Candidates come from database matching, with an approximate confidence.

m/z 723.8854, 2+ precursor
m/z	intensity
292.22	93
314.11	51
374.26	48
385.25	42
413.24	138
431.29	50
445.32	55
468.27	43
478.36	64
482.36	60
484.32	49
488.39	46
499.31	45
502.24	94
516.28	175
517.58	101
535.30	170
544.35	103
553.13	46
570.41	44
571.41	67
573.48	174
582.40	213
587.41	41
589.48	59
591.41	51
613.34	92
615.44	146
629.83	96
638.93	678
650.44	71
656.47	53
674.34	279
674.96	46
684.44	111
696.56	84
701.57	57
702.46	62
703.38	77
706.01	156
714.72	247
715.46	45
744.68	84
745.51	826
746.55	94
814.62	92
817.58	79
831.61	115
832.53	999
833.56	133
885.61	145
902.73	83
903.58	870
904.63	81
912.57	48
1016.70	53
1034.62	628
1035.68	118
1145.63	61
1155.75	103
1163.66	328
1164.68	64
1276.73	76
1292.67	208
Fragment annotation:
mz,ion
292.22,y2
478.36,y3
535.30,y4
745.51,y6
832.53,y7
903.58,y8
1034.62,y9
1163.66,y10
582.40,y10^2
1276.73,y11
638.93,y11^2
413.24,b4
544.35,b5
615.44,b6
702.46,b7
912.57,b9
1155.75,b11
1292.67,b12
885.61,y8-H2O
1016.70,y9-H2O
1145.63,y10-H2O
573.48,y10-H2O^2
684.44,b7-H2O
385.25,a4
516.28,a5
587.41,a6
674.34,y12^2 or a7
746.55,y6 13C
833.56,y7 13C
904.63,y8 13C
1035.68,y9 13C
1164.68,y10 13C
Top hit: VAIEMASPLGWHK[Label:13C(6)15N(2)] (0.99)
Modifications: a heavy SILAC label on K13
Chemical formula: C60[13C]6H103N15[15N]2O17S
Precursor mass error: -1.2 ppm
Explained intensity: 75%
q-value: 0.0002
Taxon: Staphylococcus aureus
Measured neutral mass: 1445.756 Da
Residues whose order the peaks leave open: V1-A2, P8-L9

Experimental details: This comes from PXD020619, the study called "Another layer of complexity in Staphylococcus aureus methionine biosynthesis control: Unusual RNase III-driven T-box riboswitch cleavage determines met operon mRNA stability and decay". The sample comes from Staphylococcus aureus subsp. aureus str. Newman. Digested with trypsin. Fragmentation type: CID. Fragments were measured at unit resolution, so match them within 0.5 m/z.